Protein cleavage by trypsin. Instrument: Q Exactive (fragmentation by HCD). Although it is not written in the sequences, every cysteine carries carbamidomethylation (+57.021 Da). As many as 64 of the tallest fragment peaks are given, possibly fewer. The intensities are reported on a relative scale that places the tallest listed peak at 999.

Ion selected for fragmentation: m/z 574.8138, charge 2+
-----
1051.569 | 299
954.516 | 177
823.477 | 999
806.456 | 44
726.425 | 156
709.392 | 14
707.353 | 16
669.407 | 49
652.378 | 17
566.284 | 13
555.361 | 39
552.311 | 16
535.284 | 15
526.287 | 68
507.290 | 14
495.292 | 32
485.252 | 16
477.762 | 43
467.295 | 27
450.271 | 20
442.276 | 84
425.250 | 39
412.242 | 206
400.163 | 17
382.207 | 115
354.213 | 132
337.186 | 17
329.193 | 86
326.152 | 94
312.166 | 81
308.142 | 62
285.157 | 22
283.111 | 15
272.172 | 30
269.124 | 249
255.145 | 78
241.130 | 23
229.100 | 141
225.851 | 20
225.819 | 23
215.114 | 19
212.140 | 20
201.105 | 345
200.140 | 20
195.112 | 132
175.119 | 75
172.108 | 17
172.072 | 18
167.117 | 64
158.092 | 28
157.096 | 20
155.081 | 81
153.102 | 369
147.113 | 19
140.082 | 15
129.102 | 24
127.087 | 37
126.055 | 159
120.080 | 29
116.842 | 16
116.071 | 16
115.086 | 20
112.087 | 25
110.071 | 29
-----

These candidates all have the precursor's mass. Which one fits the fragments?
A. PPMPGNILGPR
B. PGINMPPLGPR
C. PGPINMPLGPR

Selected: A, PPMPGNILGPR. Matched b and y ions stand at 16 for A, 9 for B and 8 for C.

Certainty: 0.99
Fragment ions: 112.087 imm R-NH3, 127.087 int PG-CO, 155.081 int PG, 158.092 y(1)-NH3, 167.117 a(2), 172.072 int GN, 175.119 y(1), 195.112 b(2), 201.105 int PM-CO, 229.100 int PM, 255.145 y(2)-NH3, 269.124 int PGN, 272.172 y(2), 285.157 int GNI, 308.142 b(3)-H2O, 312.166 y(3)-NH3, 326.152 b(3), 329.193 y(3), 382.207 int PGNI, 400.163 int MPGN, 412.242 y(8)^2, 425.250 y(4)-NH3, 442.276 y(4), 477.762 y(9)^2, 495.292 int PGNIL, 526.287 y(10)^2, 552.311 int PGNILG, 555.361 y(5), 652.378 y(6)-NH3, 669.407 y(6), 707.353 b(7), 709.392 y(7)-NH3, 726.425 y(7), 806.456 y(8)-NH3, 823.477 y(8), 954.516 y(9), 1051.569 y(10)